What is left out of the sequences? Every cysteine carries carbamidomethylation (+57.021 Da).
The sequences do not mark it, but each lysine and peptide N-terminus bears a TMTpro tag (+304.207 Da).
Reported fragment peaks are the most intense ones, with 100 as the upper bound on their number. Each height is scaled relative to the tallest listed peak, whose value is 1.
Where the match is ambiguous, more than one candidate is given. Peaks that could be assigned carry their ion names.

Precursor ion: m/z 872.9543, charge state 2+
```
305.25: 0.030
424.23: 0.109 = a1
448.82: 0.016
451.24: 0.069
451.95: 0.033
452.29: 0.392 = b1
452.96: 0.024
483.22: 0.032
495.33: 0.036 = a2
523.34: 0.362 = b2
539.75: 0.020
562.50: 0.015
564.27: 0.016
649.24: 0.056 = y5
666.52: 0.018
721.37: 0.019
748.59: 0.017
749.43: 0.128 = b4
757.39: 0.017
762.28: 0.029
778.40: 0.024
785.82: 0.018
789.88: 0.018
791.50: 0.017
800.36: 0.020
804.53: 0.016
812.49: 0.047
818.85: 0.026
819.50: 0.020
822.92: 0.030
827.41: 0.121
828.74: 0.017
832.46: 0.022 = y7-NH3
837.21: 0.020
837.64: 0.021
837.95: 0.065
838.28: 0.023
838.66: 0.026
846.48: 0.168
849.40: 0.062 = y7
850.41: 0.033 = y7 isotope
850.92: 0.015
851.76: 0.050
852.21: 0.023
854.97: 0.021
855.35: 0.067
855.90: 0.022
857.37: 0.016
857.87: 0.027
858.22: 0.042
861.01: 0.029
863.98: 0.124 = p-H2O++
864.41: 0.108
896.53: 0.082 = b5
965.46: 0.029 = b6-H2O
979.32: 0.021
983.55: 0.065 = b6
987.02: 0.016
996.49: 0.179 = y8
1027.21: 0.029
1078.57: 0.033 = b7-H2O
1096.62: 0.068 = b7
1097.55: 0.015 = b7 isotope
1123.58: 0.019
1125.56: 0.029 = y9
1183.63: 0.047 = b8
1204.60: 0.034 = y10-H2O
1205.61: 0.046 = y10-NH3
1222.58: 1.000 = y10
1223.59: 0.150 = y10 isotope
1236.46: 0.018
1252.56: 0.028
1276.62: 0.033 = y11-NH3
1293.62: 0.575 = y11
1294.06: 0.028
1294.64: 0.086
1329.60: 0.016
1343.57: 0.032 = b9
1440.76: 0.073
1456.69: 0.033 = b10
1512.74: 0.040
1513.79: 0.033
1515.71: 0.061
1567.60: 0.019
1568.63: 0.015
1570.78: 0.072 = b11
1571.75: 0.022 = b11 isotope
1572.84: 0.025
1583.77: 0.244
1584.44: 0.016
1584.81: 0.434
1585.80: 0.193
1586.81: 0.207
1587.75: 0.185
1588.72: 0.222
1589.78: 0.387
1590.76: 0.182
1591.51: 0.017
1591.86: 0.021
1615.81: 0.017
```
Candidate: FAPEFSLSCLNR (confident)
Modified residues: only the fixed ones
Formula: C72[13C]7H122N18[15N]2O22S
Matched intensity: 48%
Precursor neutral mass: 1743.894 Da
Cleavage: one end was not made by the enzyme
Residues whose order the peaks leave open: none

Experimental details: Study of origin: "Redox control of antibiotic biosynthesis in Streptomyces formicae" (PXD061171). In terms of species, the sample is from Streptomyces formicae. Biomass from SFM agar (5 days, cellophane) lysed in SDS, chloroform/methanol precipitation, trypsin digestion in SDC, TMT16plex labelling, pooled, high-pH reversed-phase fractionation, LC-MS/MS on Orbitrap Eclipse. Conditions of this sample: material: whole-cell biomass; medium: SFM agar; time: 5 days growth. The proteins underwent trypsin digestion. Fragmentation was carried out by CID, with Orbitrap Eclipse as the instrument. Fragments were measured at unit resolution, so match them within 0.5 m/z.